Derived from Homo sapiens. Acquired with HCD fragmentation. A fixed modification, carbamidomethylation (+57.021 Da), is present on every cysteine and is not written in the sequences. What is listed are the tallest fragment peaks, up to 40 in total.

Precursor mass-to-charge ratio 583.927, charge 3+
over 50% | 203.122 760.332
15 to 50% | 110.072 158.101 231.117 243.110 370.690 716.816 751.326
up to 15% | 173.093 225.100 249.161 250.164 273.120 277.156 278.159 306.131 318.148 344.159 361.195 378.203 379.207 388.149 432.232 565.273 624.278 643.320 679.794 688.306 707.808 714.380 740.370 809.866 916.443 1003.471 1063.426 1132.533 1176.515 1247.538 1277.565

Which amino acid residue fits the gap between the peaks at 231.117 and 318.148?
The observed gap, 87.031, agrees with the residue mass of serine (S), 87.032.

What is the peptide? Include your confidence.
1. MVSGQDESSDKEITHS | high, 99%

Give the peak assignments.
243.110 y_2, 344.159 y_3, 714.380 y_6, 916.443 y_8, 1003.471 y_9, 1247.538 y_11, 624.278 y_11 2+, 688.306 y_12 2+, 716.816 y_13 2+, 760.332 y_14 2+, 809.866 y_15 2+, 231.117 b_2, 318.148 b_3, 225.100 y_2-H2O, 679.794 y_12-NH3 2+, 707.808 y_13-H2O 2+, 751.326 y_14-H2O 2+, 203.122 a_2, 273.120 int. SGQ, 388.149 int. SGQD, 110.072 H immonium

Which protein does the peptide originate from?
Protein DDI1 homolog 1 (DDI1, Q8WTU0), residues 372 to 387.

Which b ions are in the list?
b2 and b3.

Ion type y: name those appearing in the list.
y2, y3, y6, y8, y9, y11, y12, y13, y14 and y15.